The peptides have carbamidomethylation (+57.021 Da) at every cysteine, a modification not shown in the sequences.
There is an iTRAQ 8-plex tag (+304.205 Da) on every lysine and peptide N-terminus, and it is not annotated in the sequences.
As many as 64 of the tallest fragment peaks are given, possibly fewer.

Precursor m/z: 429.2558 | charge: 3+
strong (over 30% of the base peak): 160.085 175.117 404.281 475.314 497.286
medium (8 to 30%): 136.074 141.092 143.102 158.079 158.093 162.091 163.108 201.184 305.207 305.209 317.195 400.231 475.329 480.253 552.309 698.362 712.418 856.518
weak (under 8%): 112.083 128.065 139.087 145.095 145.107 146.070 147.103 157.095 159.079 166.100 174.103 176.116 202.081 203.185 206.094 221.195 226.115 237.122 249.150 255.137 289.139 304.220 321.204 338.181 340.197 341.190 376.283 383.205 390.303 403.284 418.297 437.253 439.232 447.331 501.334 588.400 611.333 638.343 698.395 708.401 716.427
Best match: VAISNPPQR
Match confidence: very high
Formula: C49[13C]7H96N17[15N]O16; Calculated mass: 1284.7457 Da; Intensity explained: 34%; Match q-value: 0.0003; Residues the ladder does not order: P7-Q8
Labelled peaks: 158.093 = y1-NH3; 175.117 = y1; 249.150 = y4++; 376.283 = a1; 383.205 = y3-NH3; 400.231 = y3; 404.281 = b1; 447.331 = a2; 475.314 = b2; 480.253 = y4-NH3; 497.286 = y4; 588.400 = b3; 611.333 = y5; 698.362 = y6

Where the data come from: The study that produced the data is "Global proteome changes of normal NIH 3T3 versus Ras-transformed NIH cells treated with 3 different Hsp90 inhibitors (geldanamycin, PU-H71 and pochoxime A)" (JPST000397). This sample is of Mus musculus origin. Sample details: material: cultured fibroblast cells; time: 24 h treatment; medium: DMEM with 10% fetal bovine serum; mixed in run: normal NIH-3T3 and Ras-transformed NIH-3T3 cells treated with vehicle (DMSO), geldanamycin, PU-H71 or pochoxime A. The protein sample was treated with trypsin for digestion. MS/MS acquired on TripleTOF 5600.